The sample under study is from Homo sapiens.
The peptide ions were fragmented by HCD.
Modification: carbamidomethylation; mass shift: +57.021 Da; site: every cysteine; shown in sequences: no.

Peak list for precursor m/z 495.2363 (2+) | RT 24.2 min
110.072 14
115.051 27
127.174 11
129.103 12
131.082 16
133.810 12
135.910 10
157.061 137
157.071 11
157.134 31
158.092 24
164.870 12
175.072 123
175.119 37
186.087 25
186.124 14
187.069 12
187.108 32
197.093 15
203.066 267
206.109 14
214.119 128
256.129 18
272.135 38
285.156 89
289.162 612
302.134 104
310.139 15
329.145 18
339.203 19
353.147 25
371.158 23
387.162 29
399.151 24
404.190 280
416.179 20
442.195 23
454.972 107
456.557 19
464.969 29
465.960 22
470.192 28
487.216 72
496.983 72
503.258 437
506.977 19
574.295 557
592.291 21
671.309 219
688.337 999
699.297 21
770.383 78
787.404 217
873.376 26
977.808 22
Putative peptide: SDVNAVDNR - near certain
Theoretical neutral mass: 988.4574 Da
Share of listed intensity explained: 84%
Source protein: Ankyrin repeat and death domain-containing protein 1A (ANKDD1A, Q495B1)
Observed mass: 988.458 Da
Residues whose order the peaks leave open: S1-D2
Matched peaks: 158.092 = y_1-NH3+, 175.072 = a_2+, 175.119 = y_1+, 186.087 = internal-NA, 186.124 = internal-VN-CO, 203.066 = b_2+, 214.119 = internal-VN, 272.135 = y_2-NH3+, 285.156 = internal-VNA, 289.162 = y_2+, 302.134 = b_3+, 329.145 = internal-DVN, 387.162 = y_3-NH3+, 399.151 = b_4-NH3+, 404.190 = y_3+, 416.179 = b_4+, 470.192 = b_5-NH3+, 487.216 = b_5+, 503.258 = y_4+, 574.295 = y_5+, 671.309 = y_6-NH3+, 688.337 = y_6+, 770.383 = y_7-NH3+, 787.404 = y_7+